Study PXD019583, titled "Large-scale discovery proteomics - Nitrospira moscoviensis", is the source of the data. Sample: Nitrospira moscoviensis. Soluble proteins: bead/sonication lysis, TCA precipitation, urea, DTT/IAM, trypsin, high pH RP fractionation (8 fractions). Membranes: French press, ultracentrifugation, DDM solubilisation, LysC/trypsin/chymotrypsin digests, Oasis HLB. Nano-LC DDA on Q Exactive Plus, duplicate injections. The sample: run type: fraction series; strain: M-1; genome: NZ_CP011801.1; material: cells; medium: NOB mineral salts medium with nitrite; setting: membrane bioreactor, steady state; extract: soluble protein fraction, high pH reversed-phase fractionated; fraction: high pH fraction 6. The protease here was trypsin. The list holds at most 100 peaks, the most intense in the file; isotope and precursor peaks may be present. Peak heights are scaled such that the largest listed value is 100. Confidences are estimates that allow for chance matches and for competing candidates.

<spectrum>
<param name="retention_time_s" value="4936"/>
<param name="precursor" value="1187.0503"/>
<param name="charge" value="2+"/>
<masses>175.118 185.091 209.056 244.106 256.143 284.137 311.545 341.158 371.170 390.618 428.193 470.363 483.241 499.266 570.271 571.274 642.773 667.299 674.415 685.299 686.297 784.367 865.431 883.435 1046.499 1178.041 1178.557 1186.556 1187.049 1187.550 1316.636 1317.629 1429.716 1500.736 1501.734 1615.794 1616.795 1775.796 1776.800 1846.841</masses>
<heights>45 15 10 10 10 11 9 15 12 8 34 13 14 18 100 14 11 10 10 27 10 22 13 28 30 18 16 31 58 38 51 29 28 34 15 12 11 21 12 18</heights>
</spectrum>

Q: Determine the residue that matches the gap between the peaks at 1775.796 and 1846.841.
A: The interval measures 71.045 and matches alanine (A), residue mass 71.037.

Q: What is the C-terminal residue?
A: Arginine, R.

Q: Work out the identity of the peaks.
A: [(175.118, "y1+"), (483.241, "y4+"), (570.271, "y5+"), (685.299, "y6+"), (784.367, "y7+"), (883.435, "y8+"), (1046.499, "y9+"), (1316.636, "y12+"), (1429.716, "y13+"), (1500.736, "y14+"), (1615.794, "y15+"), (1775.796, "y16+"), (1846.841, "y17+"), (185.091, "b2+"), (371.170, "b3+"), (428.193, "b4+"), (865.431, "y8-H2O+"), (1178.041, "precursor-H2O++"), (1187.049, "precursor++"), (244.106, "int. WG"), (256.143, "int. PW-CO"), (284.137, "int. PW"), (341.158, "int. PWG"), (571.274, "y5+ isotope"), (686.297, "y6+ isotope"), (1187.550, "precursor++ isotope"), (1317.629, "y12+ isotope"), (1501.734, "y14+ isotope"), (1616.795, "y15+ isotope"), (1776.800, "y16+ isotope")]

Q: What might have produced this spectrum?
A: SPWGVAC(cam)DALGNVYVVDSGNHR
How sure: 0.99

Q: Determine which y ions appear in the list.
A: y1, y4, y5, y6, y7, y8, y9, y12, y13, y14, y15, y16 and y17.

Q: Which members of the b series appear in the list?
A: b2, b3 and b4.

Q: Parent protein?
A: Putative NHL repeat protein (NITMOv2_1342, A0A0K2G9Z7), residues 365 to 386.

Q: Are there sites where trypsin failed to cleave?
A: Missed cleavages: none.